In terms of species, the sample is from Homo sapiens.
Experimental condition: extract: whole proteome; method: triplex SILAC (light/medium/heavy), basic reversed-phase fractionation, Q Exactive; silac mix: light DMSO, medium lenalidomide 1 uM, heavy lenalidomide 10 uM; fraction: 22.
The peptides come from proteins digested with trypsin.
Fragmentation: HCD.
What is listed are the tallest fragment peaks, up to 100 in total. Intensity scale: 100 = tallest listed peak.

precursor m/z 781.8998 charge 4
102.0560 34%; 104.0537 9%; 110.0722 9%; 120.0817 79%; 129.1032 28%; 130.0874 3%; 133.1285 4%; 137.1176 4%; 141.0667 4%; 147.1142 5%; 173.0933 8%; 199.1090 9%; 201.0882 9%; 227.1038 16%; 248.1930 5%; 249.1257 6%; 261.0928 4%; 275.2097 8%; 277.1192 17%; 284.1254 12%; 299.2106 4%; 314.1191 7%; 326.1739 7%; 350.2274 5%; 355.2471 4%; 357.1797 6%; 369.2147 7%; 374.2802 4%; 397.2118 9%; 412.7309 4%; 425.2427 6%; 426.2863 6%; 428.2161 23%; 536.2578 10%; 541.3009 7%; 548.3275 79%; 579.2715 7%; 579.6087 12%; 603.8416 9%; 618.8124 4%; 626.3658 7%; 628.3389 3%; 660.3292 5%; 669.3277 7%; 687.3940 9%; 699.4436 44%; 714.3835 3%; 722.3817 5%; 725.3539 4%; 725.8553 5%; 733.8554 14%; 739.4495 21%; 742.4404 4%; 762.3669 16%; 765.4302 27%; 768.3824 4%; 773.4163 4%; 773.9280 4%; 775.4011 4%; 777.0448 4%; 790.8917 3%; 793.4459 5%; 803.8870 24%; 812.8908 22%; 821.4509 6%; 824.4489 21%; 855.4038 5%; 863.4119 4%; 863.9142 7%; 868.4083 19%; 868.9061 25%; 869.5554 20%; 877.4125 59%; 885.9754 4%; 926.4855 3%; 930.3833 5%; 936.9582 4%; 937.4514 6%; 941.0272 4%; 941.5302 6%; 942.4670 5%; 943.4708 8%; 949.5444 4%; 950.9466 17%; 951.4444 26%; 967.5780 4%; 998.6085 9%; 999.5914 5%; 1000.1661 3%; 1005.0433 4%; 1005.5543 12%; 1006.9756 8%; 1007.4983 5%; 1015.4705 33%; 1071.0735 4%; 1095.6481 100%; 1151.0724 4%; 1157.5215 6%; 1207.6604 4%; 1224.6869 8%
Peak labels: 102.0560 Imm-E | 104.0537 Imm-M | 110.0722 Imm-H | 120.0817 Imm-F | 129.1032 y1-H2O+ | 130.0874 y1-NH3+ | 147.1142 y1+ | 173.0933 int AE-CO | 199.1090 int EP-CO | 201.0882 int AE | 227.1038 int EP | 249.1257 int EF-CO | 275.2097 y2+ | 277.1192 int EF | 284.1254 int PEG | 299.2106 b3+ | 326.1739 int PEV | 350.2274 y6++ | 374.2802 y3+ | 397.2118 int PEGL | 412.7309 b8++ | 425.2427 int PEVV | 548.3275 y10++ | 603.8416 y11-H2O++ | 618.8124 b12++ | 660.3292 b13-H2O++ | 669.3277 b13++ | 687.3940 b7+ | 699.4436 y6+ | 733.8554 b14++ | 762.3669 b15++ | 803.8870 b16-H2O++ | 812.8908 b16++ | 824.4489 b8+ | 868.4083 b17-H2O++ | 868.9061 b17-NH3++ | 869.5554 y8+ | 877.4125 b17++ | 950.9466 b18++ | 951.4444 b18++ isotope | 998.6085 y9+ | 1015.4705 b19++ | 1095.6481 y10+ | 1151.0724 y21++ | 1207.6604 y11-NH3+ | 1224.6869 y11+
First choice: KAVMSGIHPAEDTEGTEFEPEGLPEVVKK (confidence 99%)
Modifications: none | Elemental formula: C137H218N34O47S | Theoretical neutral mass: 3123.5434 Da | Mass error: +8.5 ppm | Bond coverage: 17 of 28 | Taxon: Homo sapiens | Neutral mass: 3123.570 Da